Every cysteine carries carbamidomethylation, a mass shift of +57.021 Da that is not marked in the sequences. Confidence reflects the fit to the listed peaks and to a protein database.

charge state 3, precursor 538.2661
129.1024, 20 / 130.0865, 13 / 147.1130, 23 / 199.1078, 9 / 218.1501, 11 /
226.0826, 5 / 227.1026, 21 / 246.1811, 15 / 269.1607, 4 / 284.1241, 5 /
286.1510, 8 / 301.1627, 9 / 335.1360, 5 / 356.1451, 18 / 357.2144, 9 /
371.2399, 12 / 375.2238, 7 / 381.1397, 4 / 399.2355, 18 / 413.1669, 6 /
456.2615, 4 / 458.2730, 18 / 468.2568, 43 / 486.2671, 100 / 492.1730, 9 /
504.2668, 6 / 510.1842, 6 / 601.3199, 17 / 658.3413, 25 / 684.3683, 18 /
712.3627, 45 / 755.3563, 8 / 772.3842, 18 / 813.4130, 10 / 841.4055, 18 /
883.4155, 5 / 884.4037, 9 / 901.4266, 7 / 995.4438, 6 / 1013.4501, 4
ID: REISPEENGPEEVK - 99%
Modifications: none
Elemental formula: C67H109N19O27
Calculated monoisotopic mass: 1611.7740 Da
Mass error: +1.5 ppm
Backbone bonds with an ion: 11 of 13
Order not fixed by the main ion series: R1-E2, P5-E6
Identified fragments:
  129.1024 y1-H2O
  130.0865 y1-NH3
  147.1130 y1
  199.1078 int. PE-CO
  227.1026 int. PE
  246.1811 y2
  284.1241 int. GPE
  286.1510 b2
  301.1627 y5(2+)
  356.1451 int. PEE
  357.2144 y3-H2O
  371.2399 a3
  375.2238 y3
  399.2355 b3
  413.1669 int. GPEE
  458.2730 a4
  468.2568 b4-H2O
  486.2671 b4
  504.2668 y4
  601.3199 y5
  658.3413 y6
  684.3683 a6
  712.3627 b6
  755.3563 y7-NH3
  772.3842 y7
  813.4130 a7
  841.4055 b7
  883.4155 y8-H2O
  884.4037 y8-NH3
  901.4266 y8
  995.4438 b9-NH3
  1013.4501 y9-NH3

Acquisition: Sample details: run type: standard. Fragmentation type: HCD. No biological sample was used; the peptides were synthesised.